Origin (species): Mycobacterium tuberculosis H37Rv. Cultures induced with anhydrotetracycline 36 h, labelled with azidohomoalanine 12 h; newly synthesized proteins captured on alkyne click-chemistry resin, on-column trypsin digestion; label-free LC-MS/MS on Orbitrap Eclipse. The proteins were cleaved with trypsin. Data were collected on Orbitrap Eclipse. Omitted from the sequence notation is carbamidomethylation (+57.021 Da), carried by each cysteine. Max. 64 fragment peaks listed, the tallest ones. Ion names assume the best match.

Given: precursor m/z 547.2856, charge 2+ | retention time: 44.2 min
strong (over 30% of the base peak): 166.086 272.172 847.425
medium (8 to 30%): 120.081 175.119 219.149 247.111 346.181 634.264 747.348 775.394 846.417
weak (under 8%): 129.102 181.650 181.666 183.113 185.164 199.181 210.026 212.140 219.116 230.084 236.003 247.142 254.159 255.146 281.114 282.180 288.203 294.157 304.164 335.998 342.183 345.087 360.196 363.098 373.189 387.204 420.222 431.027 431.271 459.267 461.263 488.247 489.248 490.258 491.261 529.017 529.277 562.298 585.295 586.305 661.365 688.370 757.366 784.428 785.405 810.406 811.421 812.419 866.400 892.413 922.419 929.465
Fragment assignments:
175.119	y1
420.222	y4
491.261	y5
562.298	y6
661.365	y7
847.425	y9
247.142	b2
304.164	b3
929.465	y10-NH3
585.295	b6-H2O
219.149	a2
120.081	F immonium
Suggested sequence: FVGEVAASSAR [0.99]
Modifications: none; Calculated mass: 1092.5564 Da; Intensity explained: 24%; Backbone bonds with an ion: 7 of 10; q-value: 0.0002; Protein: 5'-methylthioadenosine/S-adenosylhomocysteine nucleosidase (mtnN, P9WJM3); Observed mass: 1092.557 Da
Likely co-fragmented peptide: VM(+15.99)VICSDPR (2+, m/z 546.76): b2 247.111, y2 272.172, b3 346.181, b4 459.267, y5 634.264, y6 747.348, y7 846.417